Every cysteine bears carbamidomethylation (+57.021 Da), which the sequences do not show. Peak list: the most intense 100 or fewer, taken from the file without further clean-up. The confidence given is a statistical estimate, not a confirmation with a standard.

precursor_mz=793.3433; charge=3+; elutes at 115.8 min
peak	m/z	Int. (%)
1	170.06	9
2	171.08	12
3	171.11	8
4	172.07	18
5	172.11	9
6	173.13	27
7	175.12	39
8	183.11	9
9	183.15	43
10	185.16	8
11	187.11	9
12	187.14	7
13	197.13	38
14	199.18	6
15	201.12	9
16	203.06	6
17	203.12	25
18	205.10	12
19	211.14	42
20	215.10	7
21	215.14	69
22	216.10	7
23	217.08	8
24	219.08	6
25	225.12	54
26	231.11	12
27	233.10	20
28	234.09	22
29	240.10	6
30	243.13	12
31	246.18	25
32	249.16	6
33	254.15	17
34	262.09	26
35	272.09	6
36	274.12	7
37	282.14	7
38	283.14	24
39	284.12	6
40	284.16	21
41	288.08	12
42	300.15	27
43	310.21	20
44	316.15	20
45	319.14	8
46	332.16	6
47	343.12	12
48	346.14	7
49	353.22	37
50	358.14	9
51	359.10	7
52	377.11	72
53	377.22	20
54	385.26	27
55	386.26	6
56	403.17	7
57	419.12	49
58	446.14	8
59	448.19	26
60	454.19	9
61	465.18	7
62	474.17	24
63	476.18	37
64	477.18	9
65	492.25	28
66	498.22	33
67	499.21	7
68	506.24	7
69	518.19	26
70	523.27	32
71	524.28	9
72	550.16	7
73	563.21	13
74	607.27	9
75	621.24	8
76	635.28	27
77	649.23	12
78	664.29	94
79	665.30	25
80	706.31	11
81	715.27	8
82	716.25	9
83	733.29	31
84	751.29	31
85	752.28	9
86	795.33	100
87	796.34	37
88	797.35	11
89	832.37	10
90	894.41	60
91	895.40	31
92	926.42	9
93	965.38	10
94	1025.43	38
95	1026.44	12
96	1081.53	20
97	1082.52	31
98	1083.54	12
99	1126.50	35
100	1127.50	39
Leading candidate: CTDVSSTVDSSLTMVMGDDMVK (almost certain, 99%)
Precursor mass error: -3.2 ppm
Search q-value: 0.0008
Precursor neutral mass: 2377.008 Da
Peak identities:
  246.18 y2+ +VK
  377.22 y3+ +M
  492.25 y4+ +D
  607.27 y5+ +D
  664.29 y6+ +G
  795.33 y7+ +M
  894.41 y8+ +V
  1025.43 y9+ +M
  1126.50 y10+ +T
  262.09 b2+ +CT
  377.11 b3+ +D
  476.18 b4+ +V
  563.21 b5+ +S
  751.29 b7+ +ST
  965.38 b9+ +VD
  359.10 b3-H2O+
  733.29 b7-H2O+
  234.09 a2+
  448.19 a4+
  288.08 int(GDD)
  316.15 int(TDV)
  332.16 int(TMV)
  346.14 int(DMV)
  419.12 int(MGDD)
  477.18 b4+ iso1
  665.30 y6+ iso1
  796.34 y7+ iso1
  1026.44 y9+ iso1
  1127.50 y10+ iso1

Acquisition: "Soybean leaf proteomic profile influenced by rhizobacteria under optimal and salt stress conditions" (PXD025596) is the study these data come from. organism=Glycine max. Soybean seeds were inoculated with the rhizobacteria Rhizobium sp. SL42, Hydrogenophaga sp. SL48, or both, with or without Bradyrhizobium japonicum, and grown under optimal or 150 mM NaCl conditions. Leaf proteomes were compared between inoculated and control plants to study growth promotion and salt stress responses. Sample details: material: leaf; setting: growth chamber, vermiculite; time: 28 days after planting. Cleaved with trypsin. The mass spectrometer used for acquisition was Q Exactive HF.